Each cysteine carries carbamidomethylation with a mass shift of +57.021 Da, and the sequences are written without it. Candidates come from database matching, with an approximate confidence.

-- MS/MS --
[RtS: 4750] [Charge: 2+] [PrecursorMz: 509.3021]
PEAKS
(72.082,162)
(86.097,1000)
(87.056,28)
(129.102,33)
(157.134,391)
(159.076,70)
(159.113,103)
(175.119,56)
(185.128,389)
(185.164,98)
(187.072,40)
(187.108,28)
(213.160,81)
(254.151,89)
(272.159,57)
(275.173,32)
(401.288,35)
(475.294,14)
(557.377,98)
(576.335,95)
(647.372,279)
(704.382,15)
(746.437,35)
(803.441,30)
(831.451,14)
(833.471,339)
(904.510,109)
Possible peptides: {"IASVATSLGAK": 0.75, "LASVATSLGAK": 0.25}
Leucine and isoleucine cannot be told apart here.
Neutral mass: 1016.590 Da
Peak identities (first sequence): y3 +GAK at 275.173, y5 +SL at 475.294, y6 +T at 576.335, y7 +A at 647.372, y8 +V at 746.437, y9 +S at 833.471, y10 +A at 904.510, b2 +IA at 185.128, b3 +S at 272.159, y1-H2O at 129.102, b3-H2O at 254.151, a2 at 157.134, int(AS) at 159.076, int(SV-CO) at 159.113, int(SV) at 187.108, Imm-V at 72.082, Imm-L/I at 86.097

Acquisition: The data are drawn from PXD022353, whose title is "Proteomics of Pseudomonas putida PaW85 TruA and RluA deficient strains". Species: Pseudomonas putida KT2440. Sample conditions: strain: PaW85 (KT2440 isogenic); material: whole cells; genotype: rluA deletion; medium: M9 glucose + casamino acids; time: mid-log phase. Protein cleavage by trypsin. Mass spectrometer used: LTQ Orbitrap XL.